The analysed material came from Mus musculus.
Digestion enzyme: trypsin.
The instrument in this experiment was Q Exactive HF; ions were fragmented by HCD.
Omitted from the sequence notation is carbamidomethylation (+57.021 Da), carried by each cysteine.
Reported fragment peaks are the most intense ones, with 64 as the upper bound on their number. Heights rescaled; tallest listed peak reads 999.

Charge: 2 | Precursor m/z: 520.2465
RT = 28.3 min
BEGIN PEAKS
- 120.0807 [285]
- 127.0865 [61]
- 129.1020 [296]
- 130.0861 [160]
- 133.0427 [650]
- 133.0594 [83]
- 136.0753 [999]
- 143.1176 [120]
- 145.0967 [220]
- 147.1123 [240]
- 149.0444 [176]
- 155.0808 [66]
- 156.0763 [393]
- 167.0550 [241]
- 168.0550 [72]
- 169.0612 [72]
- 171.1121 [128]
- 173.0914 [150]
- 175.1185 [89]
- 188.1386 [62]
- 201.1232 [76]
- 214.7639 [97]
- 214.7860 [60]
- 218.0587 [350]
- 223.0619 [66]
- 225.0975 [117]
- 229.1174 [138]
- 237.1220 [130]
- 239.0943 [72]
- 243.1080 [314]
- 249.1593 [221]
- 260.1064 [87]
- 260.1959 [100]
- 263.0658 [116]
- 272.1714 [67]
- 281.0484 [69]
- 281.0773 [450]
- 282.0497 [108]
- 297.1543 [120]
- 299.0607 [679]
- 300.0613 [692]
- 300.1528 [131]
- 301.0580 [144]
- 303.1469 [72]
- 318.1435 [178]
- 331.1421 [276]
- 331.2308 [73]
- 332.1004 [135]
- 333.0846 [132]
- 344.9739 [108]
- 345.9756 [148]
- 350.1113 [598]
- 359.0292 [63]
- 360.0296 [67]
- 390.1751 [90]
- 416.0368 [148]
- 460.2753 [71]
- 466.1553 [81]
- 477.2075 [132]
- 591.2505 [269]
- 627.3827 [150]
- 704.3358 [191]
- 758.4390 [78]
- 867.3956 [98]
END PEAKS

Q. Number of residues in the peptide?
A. 9 residues.

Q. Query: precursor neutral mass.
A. The calculation (m/z − 1.00728) × 2 returns 1038.478 Da.

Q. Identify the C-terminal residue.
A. Histidine (H).

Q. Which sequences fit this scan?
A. ATYLNSFSH
ID confidence: very high

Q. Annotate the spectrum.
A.
| m/z | ion |
|---|---|
| 120.0807 | immonium F |
| 136.0753 | immonium Y |
| 145.0967 | a2 |
| 155.0808 | b2-H2O |
| 156.0763 | y1 |
| 173.0914 | b2 |
| 225.0975 | y2-H2O |
| 243.1080 | y2 |
| 318.1435 | b3-H2O |
| 390.1751 | y3 |
| 477.2075 | y4 |
| 591.2505 | y5 |
| 704.3358 | y6 |
| 867.3956 | y7 |

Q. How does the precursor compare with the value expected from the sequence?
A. Since the calculated m/z is 520.2458, the error works out to +1.3 ppm.

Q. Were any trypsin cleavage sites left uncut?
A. None present.

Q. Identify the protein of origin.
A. Collagen alpha-2(VI) chain (Col6a2, Q02788), residues 923 to 931.

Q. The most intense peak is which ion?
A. That's immonium Y at m/z 136.0753, in other words the immonium ion of tyrosine.